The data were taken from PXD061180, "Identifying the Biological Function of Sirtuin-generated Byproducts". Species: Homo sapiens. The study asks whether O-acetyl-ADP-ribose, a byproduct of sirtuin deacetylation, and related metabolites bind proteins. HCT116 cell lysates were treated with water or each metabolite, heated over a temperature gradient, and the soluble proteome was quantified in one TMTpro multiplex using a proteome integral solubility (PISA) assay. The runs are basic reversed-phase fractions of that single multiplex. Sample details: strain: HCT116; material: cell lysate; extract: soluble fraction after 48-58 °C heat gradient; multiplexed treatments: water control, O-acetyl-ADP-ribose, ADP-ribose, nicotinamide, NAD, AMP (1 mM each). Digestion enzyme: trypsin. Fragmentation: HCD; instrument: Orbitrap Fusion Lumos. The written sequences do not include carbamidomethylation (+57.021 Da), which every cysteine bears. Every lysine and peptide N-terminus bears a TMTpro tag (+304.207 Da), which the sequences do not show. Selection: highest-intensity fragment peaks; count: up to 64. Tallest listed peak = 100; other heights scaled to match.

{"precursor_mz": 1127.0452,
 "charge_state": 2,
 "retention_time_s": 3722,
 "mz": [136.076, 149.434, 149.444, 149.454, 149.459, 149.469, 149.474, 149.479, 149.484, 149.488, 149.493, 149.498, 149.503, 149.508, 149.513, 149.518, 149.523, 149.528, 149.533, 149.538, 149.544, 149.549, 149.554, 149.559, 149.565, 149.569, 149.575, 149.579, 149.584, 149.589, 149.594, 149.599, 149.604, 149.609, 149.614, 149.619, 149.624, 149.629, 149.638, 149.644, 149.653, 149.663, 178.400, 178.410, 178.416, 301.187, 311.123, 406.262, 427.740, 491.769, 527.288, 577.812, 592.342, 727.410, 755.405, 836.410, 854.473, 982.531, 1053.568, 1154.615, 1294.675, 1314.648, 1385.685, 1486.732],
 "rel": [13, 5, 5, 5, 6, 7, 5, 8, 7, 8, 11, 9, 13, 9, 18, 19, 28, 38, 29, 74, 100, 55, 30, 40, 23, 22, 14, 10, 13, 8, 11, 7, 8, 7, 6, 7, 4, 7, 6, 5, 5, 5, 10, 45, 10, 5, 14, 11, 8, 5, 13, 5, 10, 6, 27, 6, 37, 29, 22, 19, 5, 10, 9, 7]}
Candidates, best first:
1. TWYVQATCATQGTGLYE (99%)
Chemical formula: C94[13C]7H150N22[15N]2O32S; Calculated monoisotopic mass: 2252.0744 Da; Share of listed intensity explained: 21%; Cleavages seen: 11 of 16; Protein's organism: Homo sapiens; Observed mass: 2252.076 Da; Stretches of unproven order: Q11-L15, Y16-E17
Matched peaks: {"136.076": "imm(Y)", "311.123": "y2", "406.262": "b1", "592.342": "b2", "727.410": "a3", "755.405": "b3", "854.473": "b4", "982.531": "b5", "1053.568": "b6", "1154.615": "b7", "1314.648": "b8", "1385.685": "b9", "1486.732": "b10"}